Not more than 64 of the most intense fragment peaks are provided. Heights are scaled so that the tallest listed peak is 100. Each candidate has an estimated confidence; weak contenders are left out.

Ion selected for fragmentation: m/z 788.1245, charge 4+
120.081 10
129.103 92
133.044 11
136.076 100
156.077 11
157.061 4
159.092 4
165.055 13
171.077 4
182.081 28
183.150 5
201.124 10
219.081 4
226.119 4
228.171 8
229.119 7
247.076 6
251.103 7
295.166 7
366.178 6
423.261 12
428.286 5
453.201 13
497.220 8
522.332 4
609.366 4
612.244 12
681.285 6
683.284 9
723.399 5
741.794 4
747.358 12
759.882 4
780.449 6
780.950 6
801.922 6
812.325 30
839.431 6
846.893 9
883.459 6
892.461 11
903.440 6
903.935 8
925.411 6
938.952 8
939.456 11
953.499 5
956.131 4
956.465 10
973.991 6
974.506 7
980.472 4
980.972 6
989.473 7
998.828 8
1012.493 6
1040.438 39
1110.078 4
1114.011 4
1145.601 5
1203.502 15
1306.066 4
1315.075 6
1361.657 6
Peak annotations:
| m/z | ion |
|---|---|
| 182.081 | y1 +Y |
| 295.166 | y2 +I |
| 423.261 | y3 +K |
| 522.332 | y4 +V |
| 609.366 | y5 +S |
| 723.399 | y6 +N |
| 1012.493 | y9 +SSD |
| 892.461 | y16^2+ |
| 973.991 | y17^2+ +Y |
| 247.076 | b2 +DM |
| 497.220 | b4 +IH |
| 612.244 | b5 +D |
| 683.284 | b6 +A |
| 812.325 | b7 +E |
| 925.411 | b8 +L |
| 1040.438 | b9 +D |
| 1203.502 | b10 +Y |
| 846.893 | b14^2+ |
| 903.440 | b15^2+ +L |
| 938.952 | b16^2+ +A |
| 989.473 | b17^2+ +T |
| 883.459 | y16-H2O^2+ |
| 980.472 | b17-H2O^2+ |
| 980.972 | b17-NH3^2+ |
| 1306.066 | b23-NH3^2+ |
| 219.081 | a2 |
| 201.124 | internal-LD-CO |
| 228.171 | internal-VK |
| 229.119 | internal-LD |
| 366.178 | internal-IHD |
| 428.286 | internal-SVKI |
| 133.044 | immonium C(cam) |
| 136.076 | immonium Y |
| 903.935 | b15^2+ isotope |
| 939.456 | b16^2+ isotope |
Putative IDs:
1. DMIHDAELDYYGLRLATC(cam)SSDNSVKIY (0.90)
Chemical formula: C136H209N35O47S2
Monoisotopic mass: 3148.4482 Da
Bonds covered: 20 of 26
Organism: Trichoplusia ni
Measured neutral mass: 3148.469 Da

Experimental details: Species sampled: Trichoplusia ni. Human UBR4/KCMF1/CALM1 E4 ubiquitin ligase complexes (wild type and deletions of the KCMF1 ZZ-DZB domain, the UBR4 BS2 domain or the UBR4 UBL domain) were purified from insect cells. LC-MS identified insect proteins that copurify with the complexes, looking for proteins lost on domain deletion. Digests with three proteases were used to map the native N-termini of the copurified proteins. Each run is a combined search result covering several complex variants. Sample conditions: strain: High Five cells; material: purified recombinant human UBR4/KCMF1/CALM1 complex with copurified insect proteins; extract: HisTrap affinity and size-exclusion purification. Protease: Asp-N. Instrument: Orbitrap Exploris 480; fragmentation: HCD.